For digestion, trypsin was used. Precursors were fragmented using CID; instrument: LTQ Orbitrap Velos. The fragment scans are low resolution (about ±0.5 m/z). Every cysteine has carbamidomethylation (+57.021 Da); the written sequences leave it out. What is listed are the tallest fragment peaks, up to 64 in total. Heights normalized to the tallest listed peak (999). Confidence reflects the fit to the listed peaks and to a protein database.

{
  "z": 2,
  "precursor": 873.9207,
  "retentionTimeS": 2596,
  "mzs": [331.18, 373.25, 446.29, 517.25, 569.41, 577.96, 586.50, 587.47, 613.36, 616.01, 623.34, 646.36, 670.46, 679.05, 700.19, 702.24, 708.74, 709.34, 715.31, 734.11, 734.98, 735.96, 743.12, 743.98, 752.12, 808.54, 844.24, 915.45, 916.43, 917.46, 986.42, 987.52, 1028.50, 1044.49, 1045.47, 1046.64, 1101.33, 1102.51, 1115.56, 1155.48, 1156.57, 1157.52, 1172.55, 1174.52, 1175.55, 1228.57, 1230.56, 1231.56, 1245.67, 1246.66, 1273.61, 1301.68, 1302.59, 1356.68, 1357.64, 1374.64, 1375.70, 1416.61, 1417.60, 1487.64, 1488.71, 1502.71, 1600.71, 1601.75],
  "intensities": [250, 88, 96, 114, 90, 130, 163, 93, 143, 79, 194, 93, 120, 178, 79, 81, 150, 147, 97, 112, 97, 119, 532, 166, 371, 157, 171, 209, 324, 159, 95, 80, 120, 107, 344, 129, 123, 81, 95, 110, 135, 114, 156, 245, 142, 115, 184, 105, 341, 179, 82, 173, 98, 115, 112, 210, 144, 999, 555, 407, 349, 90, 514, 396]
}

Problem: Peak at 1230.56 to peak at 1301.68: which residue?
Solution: The difference is 71.12, which corresponds to alanine (A), residue mass 71.04.

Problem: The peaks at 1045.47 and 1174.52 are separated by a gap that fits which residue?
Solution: gap=129.05; residue=glutamate (E); residue mass=129.04

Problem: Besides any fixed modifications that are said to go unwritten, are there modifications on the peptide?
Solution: Modifications to report: none.

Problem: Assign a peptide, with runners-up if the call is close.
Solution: MIQEAEENREADALK
ID confidence: confident, 99%

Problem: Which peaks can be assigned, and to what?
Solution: 331.18 is y3; 446.29 is y4; 517.25 is y5; 646.36 is y6; 916.43 is y8; 1045.47 is y9; 1174.52 is y10; 1245.67 is y11; 623.34 is y11++; 1374.64 is y12; 1502.71 is y13; 752.12 is y13++; 808.54 is y14++; 373.25 is b3; 702.24 is b6; 1230.56 is b10; 616.01 is b10++; 1301.68 is b11; 1416.61 is b12; 1487.64 is b13; 1600.71 is b14; 1028.50 is y9-NH3; 1156.57 is y10-H2O; 1228.57 is y11-NH3; 1273.61 is a11; 917.46 is y8 13C; 1046.64 is y9 13C; 1175.55 is y10 13C; 1231.56 is b10 13C; 1246.66 is y11 13C; 1302.59 is b11 13C; 1375.70 is y12 13C; 1417.60 is b12 13C; 1488.71 is b13 13C; 1601.75 is b14 13C

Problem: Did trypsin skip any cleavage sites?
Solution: 1 altogether: after R9.